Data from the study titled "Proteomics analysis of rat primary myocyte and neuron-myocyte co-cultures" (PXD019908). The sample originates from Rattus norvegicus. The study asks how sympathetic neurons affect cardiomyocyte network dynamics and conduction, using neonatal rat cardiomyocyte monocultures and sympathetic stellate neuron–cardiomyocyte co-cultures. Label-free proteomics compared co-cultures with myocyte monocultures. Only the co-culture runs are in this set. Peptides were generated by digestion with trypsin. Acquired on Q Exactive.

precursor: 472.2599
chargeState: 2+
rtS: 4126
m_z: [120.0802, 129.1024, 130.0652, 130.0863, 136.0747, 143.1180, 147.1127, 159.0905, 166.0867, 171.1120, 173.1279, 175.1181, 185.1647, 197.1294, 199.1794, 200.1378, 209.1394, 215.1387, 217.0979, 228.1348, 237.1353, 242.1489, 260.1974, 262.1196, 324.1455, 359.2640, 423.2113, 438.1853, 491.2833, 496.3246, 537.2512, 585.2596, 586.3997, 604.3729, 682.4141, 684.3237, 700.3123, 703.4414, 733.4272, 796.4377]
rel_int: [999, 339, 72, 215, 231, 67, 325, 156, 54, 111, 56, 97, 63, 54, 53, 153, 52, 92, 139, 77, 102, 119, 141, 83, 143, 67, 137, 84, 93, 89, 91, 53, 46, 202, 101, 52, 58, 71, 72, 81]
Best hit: FNWHVIK [99%]
Modified residues: none | Formula: C47H66N12O9 | Precursor mass error: -2.5 ppm | Matched intensity: 61% | Bonds covered: 6 of 6 | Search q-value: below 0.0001 | Protein match: Glutathione reductase (Gsr, P70619) | Residues: 36-42
Fragment ions:
y1	147.1127
y2	260.1974
y3	359.2640
y4	496.3246
y5	682.4141
y6	796.4377
b2	262.1196
b4	585.2596
b5	684.3237
y1-H2O	129.1024
y1-NH3	130.0863
int HV-CO	209.1394
int HV	237.1353
int WH	324.1455
int WHV	423.2113
int NWH	438.1853
F immonium	120.0802
W immonium	159.0905